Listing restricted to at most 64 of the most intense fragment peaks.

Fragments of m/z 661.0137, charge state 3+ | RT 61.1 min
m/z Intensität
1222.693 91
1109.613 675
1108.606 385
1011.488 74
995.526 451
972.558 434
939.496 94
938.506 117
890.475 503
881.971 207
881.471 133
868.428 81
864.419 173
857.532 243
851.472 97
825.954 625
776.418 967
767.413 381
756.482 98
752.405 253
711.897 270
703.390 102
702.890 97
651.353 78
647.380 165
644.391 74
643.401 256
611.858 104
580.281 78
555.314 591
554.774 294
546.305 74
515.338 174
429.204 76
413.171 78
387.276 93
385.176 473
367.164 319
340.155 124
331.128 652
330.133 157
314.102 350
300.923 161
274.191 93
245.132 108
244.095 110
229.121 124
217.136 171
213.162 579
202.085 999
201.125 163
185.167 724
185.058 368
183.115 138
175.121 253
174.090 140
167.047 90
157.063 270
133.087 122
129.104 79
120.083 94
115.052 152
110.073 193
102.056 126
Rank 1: SNEVEEALHDTLQQIVR, 99%
Formula: C83H137N25O31
Theoretical neutral mass: 1979.9912 Da
Intensity explained: 72%
Backbone bonds with an ion: 15 of 16
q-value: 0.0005
Source protein: Cell shape-determining protein MreB (mreB, A0AB35G1H5)
Taxon: Leuconostoc gelidum
Neutral mass: 1980.019 Da
Specificity: one end was not made by the enzyme
Order not shown by the fragments: S1-N2
Peak labels:
Imm-E 102.06
Imm-H 110.07
a2 174.09
y1 175.12
b2-NH3 185.06
internal IV-CO 185.17
internal EV-CO 201.13
b2 202.09
internal IV 213.16
internal EV 229.12
internal NE 244.10
y2 274.19
b3-NH3 314.10
internal EEA 330.13
b3 331.13
y3 387.28
b4-NH3 413.17
internal VEEA 429.20
y4 515.34
y9-H2O 2+ 546.31
y9 2+ 555.31
y10 2+ 611.86
y5 643.40
y11 2+ 647.38
y12-H2O 2+ 702.89
y12-NH3 2+ 703.39
y12 2+ 711.90
y6 756.48
y13-H2O 2+ 767.41
y13 2+ 776.42
y14 2+ 825.95
y7 857.53
y15-H2O 2+ 881.47
y15-NH3 2+ 881.97
y15 2+ 890.48
y8 972.56
y9 1109.61
y10 1222.69

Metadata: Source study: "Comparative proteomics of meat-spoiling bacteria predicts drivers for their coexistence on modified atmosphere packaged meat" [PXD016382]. Conditions of this sample: material: bacterial cells; medium: meat simulation medium; time: exponential growth phase. For digestion, trypsin was used. Fragmentation: HCD; instrument: Q Exactive HF-X.